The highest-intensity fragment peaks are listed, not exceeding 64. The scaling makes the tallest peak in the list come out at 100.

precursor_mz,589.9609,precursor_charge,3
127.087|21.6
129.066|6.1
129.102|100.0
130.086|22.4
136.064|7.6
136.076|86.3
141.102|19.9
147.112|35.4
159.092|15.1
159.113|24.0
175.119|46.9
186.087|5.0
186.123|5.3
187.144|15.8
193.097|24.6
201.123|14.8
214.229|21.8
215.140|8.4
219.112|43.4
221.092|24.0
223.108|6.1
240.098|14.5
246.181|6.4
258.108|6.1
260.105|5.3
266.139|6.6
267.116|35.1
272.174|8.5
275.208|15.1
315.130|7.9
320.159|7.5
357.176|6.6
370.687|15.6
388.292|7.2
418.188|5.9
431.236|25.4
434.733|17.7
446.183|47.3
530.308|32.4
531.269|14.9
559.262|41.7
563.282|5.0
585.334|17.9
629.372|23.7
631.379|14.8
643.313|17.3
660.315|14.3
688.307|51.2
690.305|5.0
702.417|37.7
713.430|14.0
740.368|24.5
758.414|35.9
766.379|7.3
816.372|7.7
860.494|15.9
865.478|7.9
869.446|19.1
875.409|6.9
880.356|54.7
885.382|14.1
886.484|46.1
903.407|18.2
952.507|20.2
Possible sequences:
* RC(+57.02)EIEQSYANELKK - almost certain, 99%
Explained intensity: 43%; Bonds covered: 10 of 13; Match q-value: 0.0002; Protein match: Formin-binding protein 1-like (DPMN_154553, A0A9D4FR11); Residues: 35-48; Taxon: Dreissena polymorpha; Residues whose order the peaks leave open: R1-E3, N10-E11
Identified fragments: 147.112 is y(1) +K, 275.208 is y(2) +K, 388.292 is y(3) +L, 631.379 is y(5) +NE, 702.417 is y(6) +A, 865.478 is y(7) +Y, 952.507 is y(8) +S, 446.183 is b(3) +RC(+57.02)E, 559.262 is b(4) +I, 688.307 is b(5) +E, 816.372 is b(6) +Q, 903.407 is b(7) +S, 129.102 is y(1)-H2O, 130.086 is y(1)-NH3, 885.382 is b(7)-H2O, 418.188 is a(3), 531.269 is a(4), 660.315 is a(5), 875.409 is a(7), 315.130 is int(ANE), 357.176 is int(NEL), 136.076 is imm Y

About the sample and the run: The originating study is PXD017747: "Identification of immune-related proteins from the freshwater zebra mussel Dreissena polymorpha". Sample organism: Dreissena polymorpha. Digested with trypsin. Instrument | Q Exactive HF.